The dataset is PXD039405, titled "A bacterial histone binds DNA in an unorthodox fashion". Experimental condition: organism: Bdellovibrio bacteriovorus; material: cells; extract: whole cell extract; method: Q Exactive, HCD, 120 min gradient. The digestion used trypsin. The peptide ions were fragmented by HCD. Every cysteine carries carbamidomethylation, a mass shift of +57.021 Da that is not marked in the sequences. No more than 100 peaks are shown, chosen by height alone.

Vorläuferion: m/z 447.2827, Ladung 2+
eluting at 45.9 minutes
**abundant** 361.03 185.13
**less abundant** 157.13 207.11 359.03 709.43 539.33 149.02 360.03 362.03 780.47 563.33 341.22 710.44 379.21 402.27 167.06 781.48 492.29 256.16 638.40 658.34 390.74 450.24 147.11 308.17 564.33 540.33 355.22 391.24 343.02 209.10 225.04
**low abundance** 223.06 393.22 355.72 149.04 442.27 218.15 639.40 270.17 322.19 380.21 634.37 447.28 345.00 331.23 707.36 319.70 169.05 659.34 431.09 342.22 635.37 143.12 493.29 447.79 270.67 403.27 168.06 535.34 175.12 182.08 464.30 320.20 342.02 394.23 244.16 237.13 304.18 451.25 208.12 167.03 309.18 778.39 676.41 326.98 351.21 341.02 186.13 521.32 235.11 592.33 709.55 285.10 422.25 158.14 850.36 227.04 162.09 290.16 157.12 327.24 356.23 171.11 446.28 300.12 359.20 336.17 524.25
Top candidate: LAAVHALAK
Probability: 99%
Lower-ranked matches: nothing close
Intensity explained: 49%
Bond coverage: 8 of 8
Precursor neutral mass: 892.551 Da
Fragment ions: 147.11 = y1, 157.13 = a2, 158.14 = a2 iso1, 185.13 = b2, 186.13 = b2 iso1, 218.15 = y2, 256.16 = b3, 270.17 = y5^2+, 270.67 = y5^2+ iso1, 308.17 = internal AVH, 309.18 = internal AVH iso1, 319.70 = y6^2+, 320.20 = y6^2+ iso1, 322.19 = internal HAL, 331.23 = y3, 355.22 = y7^2+, 355.72 = y7^2+ iso1, 379.21 = internal AAVH, 380.21 = internal AAVH iso1, 390.74 = y8^2+, 391.24 = y8^2+ iso1, 393.22 = internal HALA, 394.23 = internal HALA iso1, 402.27 = y4, 403.27 = y4 iso1, 447.28 = precursor^2+, 447.79 = precursor^2+ iso1, 492.29 = b5, 493.29 = b5 iso1, 535.34 = a6, 539.33 = y5, 540.33 = y5 iso1, 563.33 = b6, 564.33 = b6 iso1, 638.40 = y6, 639.40 = y6 iso1, 676.41 = b7, 709.43 = y7, 710.44 = y7 iso1, 780.47 = y8, 781.48 = y8 iso1